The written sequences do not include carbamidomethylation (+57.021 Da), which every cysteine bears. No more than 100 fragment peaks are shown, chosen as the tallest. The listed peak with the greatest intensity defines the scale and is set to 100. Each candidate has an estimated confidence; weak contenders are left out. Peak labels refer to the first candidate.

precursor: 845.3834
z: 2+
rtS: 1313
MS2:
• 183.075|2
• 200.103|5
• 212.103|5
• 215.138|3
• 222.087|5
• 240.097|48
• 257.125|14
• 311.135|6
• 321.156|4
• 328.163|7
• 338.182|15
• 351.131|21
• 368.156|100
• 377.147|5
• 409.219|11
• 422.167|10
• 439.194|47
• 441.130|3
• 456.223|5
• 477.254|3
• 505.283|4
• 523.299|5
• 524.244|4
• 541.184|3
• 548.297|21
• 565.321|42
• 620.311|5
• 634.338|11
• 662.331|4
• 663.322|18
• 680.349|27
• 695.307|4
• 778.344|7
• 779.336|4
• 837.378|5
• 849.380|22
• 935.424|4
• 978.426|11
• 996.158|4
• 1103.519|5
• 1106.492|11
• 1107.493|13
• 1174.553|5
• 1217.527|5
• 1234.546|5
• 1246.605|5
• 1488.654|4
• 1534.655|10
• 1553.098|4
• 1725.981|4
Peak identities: 338.182 y2; 565.321 y4; 680.349 y5; 240.097 b2; 368.156 b3; 439.194 b4; 695.307 b6; 321.156 y2-17; 477.254 y3-17; 548.297 y4-17; 662.331 y5-18; 663.322 y5-17; 778.344 y6-17; 849.380 y7-17; 978.426 y8-17; 1106.492 y9-17; 1234.546 y10-17; 222.087 b2-18; 351.131 b3-17; 422.167 b4-17; 212.103 a2; 200.103 internal QA; 257.125 internal QQ; 328.163 internal QQA; 456.223 internal QQAQ; 1107.493 y9-17 13C
Candidates:
  [Gln->pyro-Glu]-QQQAQQEADDARYR [almost certain, 99%]
Formula: C68H104N24O27; Backbone bonds with an ion: 7 of 13; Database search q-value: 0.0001; Species: Leishmania mexicana; Precursor neutral mass: 1688.752 Da; Order not fixed by the main ion series: Q1-Q2, E7-D9, A11-R12, Y13-R14

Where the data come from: Sample species: Leishmania mexicana MHOM/GT/2001/U1103. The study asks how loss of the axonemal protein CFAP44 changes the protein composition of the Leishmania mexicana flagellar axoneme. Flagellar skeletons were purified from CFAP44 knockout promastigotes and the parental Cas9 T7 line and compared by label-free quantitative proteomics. Recorded for this sample: strain: MHOM/GT/2001/U1103 Cas9 T7; material: flagellar skeletons (axonemes) of promastigotes; genotype: parental (Cas9 T7); extract: detergent- and salt-insoluble flagellar skeleton fraction. Cleaved with trypsin. Instrument and fragmentation method: Q Exactive, HCD.